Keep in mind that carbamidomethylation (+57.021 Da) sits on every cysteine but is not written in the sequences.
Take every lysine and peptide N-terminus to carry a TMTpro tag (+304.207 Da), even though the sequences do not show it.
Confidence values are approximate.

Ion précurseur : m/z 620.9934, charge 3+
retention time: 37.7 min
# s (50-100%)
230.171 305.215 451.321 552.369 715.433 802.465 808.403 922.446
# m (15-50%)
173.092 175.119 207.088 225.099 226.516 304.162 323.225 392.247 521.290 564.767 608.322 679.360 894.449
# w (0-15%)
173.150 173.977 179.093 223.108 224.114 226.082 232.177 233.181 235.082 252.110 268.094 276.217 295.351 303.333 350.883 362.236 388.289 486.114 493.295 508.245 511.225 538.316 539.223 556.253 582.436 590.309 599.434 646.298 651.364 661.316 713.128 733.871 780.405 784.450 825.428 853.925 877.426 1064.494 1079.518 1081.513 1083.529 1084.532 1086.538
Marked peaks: int(HS-18) at 207.09; int(NH-28) at 224.11; int(HS) at 225.10; int(NH) at 252.11; tag ion at 305.22; b1 at 392.25; y1 at 451.32; a2 at 493.30; b2 at 521.29; y2 at 552.37; b8-18^2+ at 564.77; b3-18 at 590.31; b3 at 608.32; b9-18^2+ at 646.30; a4 at 651.36; b4 at 679.36; y3 at 715.43; a5 at 780.41; y4-18 at 784.45; y4 at 802.47; b5 at 808.40; a6 at 894.45; b6 at 922.45
Rank 1: SESAENHSYTK 99%
Mods: only the fixed ones; Formula: C67[13C]14H127N17[15N]4O28; Calculated monoisotopic mass: 1859.9511 Da; Error: +3.9 ppm; Explained intensity: 65%; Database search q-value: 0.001; Order not shown by the fragments: none

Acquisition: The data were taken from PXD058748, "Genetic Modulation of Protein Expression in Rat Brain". The sample was sourced from Rattus norvegicus. Conditions of this sample: material: whole brain. The digest was prepared with trypsin. Data were collected with HCD fragmentation on Orbitrap Fusion.